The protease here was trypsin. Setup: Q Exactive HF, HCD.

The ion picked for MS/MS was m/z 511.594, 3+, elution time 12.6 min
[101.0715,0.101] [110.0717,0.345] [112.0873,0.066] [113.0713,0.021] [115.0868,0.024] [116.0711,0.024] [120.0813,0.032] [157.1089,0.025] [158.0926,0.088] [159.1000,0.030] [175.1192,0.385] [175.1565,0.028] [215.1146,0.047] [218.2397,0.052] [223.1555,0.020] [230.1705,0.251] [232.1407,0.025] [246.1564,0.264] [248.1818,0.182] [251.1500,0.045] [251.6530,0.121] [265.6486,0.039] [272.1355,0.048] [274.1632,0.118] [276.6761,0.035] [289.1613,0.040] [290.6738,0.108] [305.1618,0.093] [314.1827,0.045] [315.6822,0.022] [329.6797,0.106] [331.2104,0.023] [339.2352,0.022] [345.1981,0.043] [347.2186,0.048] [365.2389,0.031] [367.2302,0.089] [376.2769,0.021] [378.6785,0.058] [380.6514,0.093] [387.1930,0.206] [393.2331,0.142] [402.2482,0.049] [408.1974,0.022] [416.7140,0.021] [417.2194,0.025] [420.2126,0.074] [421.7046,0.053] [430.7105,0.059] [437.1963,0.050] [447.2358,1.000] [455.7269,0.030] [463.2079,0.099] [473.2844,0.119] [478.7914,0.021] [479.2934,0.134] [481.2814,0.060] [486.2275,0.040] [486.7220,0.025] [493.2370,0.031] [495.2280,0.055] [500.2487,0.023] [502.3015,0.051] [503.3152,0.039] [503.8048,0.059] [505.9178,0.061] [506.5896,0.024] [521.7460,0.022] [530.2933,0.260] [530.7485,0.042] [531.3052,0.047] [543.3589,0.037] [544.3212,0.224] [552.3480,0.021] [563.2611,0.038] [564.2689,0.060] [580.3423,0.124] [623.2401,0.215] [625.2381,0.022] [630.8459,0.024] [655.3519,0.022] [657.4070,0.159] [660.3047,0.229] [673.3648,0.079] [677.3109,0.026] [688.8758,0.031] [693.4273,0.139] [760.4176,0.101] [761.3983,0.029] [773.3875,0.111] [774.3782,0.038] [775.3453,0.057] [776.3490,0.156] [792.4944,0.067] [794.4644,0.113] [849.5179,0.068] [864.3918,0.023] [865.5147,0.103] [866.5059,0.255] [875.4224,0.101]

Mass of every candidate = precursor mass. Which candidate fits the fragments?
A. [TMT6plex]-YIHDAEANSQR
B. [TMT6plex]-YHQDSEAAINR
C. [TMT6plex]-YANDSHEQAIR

B

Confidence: firm, 99%
Fragment matches: 175.1192 = y(1)+, 110.0717 = Imm-H, 530.2933 = b(2)+, 230.1705 = intact tag, 544.3212 = y(5)+, 387.1930 = b(4)++, 393.2331 = b(1)+, 473.2844 = y(4)+, 773.3875 = b(4)+, 329.6797 = b(3)++, 875.4224 = y(8)+, 101.0715 = Imm-Q, 158.0926 = y(1)-NH3+, 673.3648 = y(6)+, 112.0873 = Imm-R-NH3, 505.9178 = parent-NH3+++, 430.7105 = b(5)++, 378.6785 = b(4)-NH3++, 495.2280 = b(6)++, 421.7046 = b(5)-H2O++, 502.3015 = a(2)+, 402.2482 = y(3)+, 272.1355 = y(2)-NH3+, 530.7485 = b(7)++, 486.2275 = b(6)-H2O++, 289.1613 = y(2)+, 265.6486 = b(2)++, 493.2370 = y(9)-H2O++, 365.2389 = a(1)+, 486.7220 = b(6)-NH3++, 157.1089 = y(1)-H2O+, 655.3519 = y(6)-H2O+, 521.7460 = b(7)-H2O++